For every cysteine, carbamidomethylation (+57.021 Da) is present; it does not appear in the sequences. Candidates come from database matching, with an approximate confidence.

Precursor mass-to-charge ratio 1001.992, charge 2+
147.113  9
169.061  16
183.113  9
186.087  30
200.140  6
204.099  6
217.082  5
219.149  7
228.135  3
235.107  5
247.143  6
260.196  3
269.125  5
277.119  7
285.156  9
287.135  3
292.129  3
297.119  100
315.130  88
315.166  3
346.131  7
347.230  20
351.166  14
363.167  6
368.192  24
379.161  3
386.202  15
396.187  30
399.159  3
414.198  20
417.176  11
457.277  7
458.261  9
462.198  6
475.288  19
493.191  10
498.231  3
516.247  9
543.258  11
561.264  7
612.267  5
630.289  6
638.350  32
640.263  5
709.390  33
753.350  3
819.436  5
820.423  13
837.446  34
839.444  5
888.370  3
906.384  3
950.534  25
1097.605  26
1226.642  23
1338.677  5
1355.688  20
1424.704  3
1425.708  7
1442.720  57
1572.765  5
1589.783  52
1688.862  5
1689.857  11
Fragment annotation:
147.113	y1 +K
260.196	y2 +L
347.230	y3 +S
475.288	y4 +Q
638.350	y5 +Y
709.390	y6 +A
837.446	y7 +Q
950.534	y8 +I
1097.605	y9 +F
1226.642	y10 +E
1355.688	y11 +E
1442.720	y12 +S
1589.783	y13 +F
1688.862	y14 +V
315.130	b3 +EGQ
414.198	b4 +V
561.264	b5 +F
906.384	b8 +SEE
457.277	y4-H2O
458.261	y4-NH3
819.436	y7-H2O
820.423	y7-NH3
1424.704	y12-H2O
1425.708	y12-NH3
1572.765	y13-NH3
169.061	b2-H2O
297.119	b3-H2O
396.187	b4-H2O
543.258	b5-H2O
630.289	b6-H2O
888.370	b8-H2O
287.135	a3
386.202	a4
186.087	int(GQ)
200.140	int(QV-CO)
217.082	int(SE)
219.149	int(VF-CO)
228.135	int(QV)
235.107	int(FS)
247.143	int(VF)
277.119	int(EF)
285.156	int(GQV)
292.129	int(YQ)
363.167	int(QAY)
379.161	int(YQS)
493.191	int(FSEE)
Best candidate: EGQVFSEEFIQAYQSLK
Probability: 99%
Modified residues: none
Cleavages seen: 14 of 16
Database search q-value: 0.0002
Protein: Glutamine synthetase (glnA, Q9ZLW5)
Residues: 442-458

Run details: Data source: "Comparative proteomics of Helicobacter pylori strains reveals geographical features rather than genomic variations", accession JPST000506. Sample details: organism: Helicobacter pylori. Proteins were subjected to digestion with trypsin.